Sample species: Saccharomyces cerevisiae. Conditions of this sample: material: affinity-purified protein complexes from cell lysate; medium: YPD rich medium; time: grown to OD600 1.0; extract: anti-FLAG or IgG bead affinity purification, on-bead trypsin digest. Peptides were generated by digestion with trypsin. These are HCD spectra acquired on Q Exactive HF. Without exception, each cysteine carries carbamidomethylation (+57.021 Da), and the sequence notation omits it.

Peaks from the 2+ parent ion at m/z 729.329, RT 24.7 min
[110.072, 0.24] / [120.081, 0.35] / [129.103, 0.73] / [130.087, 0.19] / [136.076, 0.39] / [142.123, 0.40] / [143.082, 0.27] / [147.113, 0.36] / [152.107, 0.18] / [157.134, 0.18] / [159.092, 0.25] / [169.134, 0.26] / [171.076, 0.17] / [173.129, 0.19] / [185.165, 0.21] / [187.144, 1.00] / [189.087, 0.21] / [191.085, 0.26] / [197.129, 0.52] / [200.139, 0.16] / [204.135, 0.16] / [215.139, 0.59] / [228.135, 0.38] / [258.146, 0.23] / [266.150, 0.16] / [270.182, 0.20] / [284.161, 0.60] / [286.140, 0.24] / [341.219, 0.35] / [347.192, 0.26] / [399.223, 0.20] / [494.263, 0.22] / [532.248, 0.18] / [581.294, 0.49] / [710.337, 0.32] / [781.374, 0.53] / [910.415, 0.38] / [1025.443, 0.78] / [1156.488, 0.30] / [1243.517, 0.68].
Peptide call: LTSMDEAESFAEK
Confidence: 0.99
Also possible: none found
Modified residues: none
Chemical formula: C61H96N14O25S
Theoretical neutral mass: 1456.6392 Da
Cleavages seen: 10 of 12
From protein: Multifunctional protein URA2 (URA2, P07259)
Position in protein: 1115-1127
Specificity: one end was not made by the enzyme
Residues the ladder does not order: L1-T2, A11-E12
Interpreted peaks: imm. F at 120.081, y1-18 at 129.103, y1-17 at 130.087, y1 at 147.113, TS-18 internal at 171.076, a2 at 187.144, TS internal at 189.087, b2-18 at 197.129, b2 at 215.139, y2-18 at 258.146, b3-18 at 284.161, y3 at 347.192, y4 at 494.263, y5 at 581.294, y6 at 710.337, y7 at 781.374, y8 at 910.415, y9 at 1025.443, y10 at 1156.488, y11 at 1243.517